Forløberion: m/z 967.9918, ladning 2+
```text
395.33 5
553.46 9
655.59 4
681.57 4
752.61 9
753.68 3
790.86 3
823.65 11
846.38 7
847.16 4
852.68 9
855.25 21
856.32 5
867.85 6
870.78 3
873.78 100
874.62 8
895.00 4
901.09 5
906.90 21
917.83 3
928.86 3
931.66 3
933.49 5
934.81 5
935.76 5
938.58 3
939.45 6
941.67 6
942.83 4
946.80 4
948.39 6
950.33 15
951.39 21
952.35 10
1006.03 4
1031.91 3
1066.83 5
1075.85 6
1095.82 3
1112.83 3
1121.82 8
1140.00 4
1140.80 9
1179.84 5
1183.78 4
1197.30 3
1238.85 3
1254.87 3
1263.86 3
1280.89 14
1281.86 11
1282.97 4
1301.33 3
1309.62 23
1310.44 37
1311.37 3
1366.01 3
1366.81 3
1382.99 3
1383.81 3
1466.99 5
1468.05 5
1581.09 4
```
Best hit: IIQNWTNNQAAQSAFTK [99%]
Mods: none | Formula: C85H131N25O27 | Theoretical neutral mass: 1933.9646 Da | Mass error: +2.3 ppm | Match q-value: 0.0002 | Neutral mass: 1933.969 Da | Stretches of unproven order: S13-A14, F15-K17
Matched peaks: 395.33 -> y3, 553.46 -> y5, 655.59 -> b5, 681.57 -> y6, 752.61 -> y7, 753.68 -> y7+i, 823.65 -> y8, 852.68 -> b7-H2O, 855.25 -> y15²⁺, 870.78 -> b7, 951.39 -> y9, 952.35 -> y9+i, 1095.82 -> b9-NH3, 1112.83 -> b9, 1179.84 -> y11, 1183.78 -> b10, 1254.87 -> b11, 1263.86 -> y12-NH3, 1280.89 -> y12, 1281.86 -> y12+i, 1382.99 -> b12, 1466.99 -> y13, 1468.05 -> y13+i, 1581.09 -> y14

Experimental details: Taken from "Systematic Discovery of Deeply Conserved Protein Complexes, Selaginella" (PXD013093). Sample source (organism): Selaginella moellendorffii. Recorded for this sample: run type: fraction series; material: green tissue; extract: native protein extract, size exclusion chromatography; fraction: SEC fraction 03. Enzymatic digestion was performed using trypsin. Mass spectrometer used: Orbitrap Fusion Lumos. Fragments were measured at unit resolution, so match them within 0.5 m/z.